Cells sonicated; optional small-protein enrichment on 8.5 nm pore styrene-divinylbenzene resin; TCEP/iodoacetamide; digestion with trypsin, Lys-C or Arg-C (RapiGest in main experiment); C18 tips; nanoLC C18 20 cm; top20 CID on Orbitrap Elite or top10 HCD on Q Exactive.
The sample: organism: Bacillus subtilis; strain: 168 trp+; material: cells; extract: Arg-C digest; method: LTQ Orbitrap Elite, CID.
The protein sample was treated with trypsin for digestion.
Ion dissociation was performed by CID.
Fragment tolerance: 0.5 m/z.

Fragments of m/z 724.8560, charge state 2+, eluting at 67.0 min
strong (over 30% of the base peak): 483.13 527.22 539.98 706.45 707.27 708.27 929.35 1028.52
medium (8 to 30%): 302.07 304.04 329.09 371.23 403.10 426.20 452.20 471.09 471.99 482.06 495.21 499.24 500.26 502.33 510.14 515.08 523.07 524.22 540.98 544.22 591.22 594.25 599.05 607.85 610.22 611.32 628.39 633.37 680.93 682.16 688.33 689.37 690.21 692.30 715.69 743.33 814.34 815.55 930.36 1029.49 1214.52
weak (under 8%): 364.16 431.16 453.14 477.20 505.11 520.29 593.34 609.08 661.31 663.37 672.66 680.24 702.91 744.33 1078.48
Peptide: YASVVDADQEPVR, probability 99%
Mods: none | Calculated monoisotopic mass: 1447.6943 Da | Bond coverage: 7 of 12
Peak assignments:
b3-H2O 304.04
y3 371.23
b4-H2O 403.10
b5-H2O 502.33
y9^2 515.08
b5 520.29
y11^2 607.85
y5-NH3 611.32
y5 628.39
b7-H2O 688.33
b7 706.45
parent-H2O^2 715.69
y6 743.33
y6 M+1 744.33
y7 814.34
y8 929.35
y8 M+1 930.36
y9 1028.52
y9 M+1 1029.49
b10 1078.48
y11 1214.52